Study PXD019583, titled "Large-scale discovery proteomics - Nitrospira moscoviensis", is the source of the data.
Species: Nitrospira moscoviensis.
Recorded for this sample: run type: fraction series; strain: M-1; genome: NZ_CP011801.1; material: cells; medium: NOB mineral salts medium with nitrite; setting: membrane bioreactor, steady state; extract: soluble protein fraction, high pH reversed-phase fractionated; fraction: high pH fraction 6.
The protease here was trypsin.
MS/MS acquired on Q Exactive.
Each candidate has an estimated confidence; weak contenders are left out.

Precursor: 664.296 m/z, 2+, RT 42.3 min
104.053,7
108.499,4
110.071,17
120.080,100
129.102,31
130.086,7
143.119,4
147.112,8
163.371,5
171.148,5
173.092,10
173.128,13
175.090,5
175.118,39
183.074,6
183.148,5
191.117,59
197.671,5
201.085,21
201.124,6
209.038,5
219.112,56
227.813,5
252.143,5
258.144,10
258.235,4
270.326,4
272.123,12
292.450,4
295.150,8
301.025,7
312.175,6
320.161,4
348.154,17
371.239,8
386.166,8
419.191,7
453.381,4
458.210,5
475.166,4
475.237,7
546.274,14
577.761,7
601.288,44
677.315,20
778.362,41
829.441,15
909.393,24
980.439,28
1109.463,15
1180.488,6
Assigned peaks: [(175.118, "y1+ +R"), (312.175, "y2+ +H"), (475.237, "y3+ +Y"), (546.274, "y4+ +A"), (677.315, "y5+ +M"), (778.362, "y6+ +T"), (909.393, "y7+ +M"), (980.439, "y8+ +A"), (219.112, "b2+ +FA"), (348.154, "b3+ +E"), (419.191, "b4+ +A"), (295.150, "y2-NH3+"), (458.210, "y3-NH3+"), (191.117, "a2+"), (320.161, "a3+"), (173.092, "AE-CO internal"), (183.074, "AE-H2O internal"), (201.085, "AE internal"), (272.123, "AEA internal"), (104.053, "immonium M"), (110.071, "immonium H"), (120.080, "immonium F")]
ID: FAEAMTMAYHR
Reliability: near certain, 99%
Modified residues: none | Formula: C58H86N16O16S2 | Protein: UDP-glucuronate decarboxylase (Uxs, A0A0K2GFL2) | Position in protein: 151-161 | Organism: Nitrospira moscoviensis | Observed mass: 1326.577 Da | Residues whose order the peaks leave open: F1-A2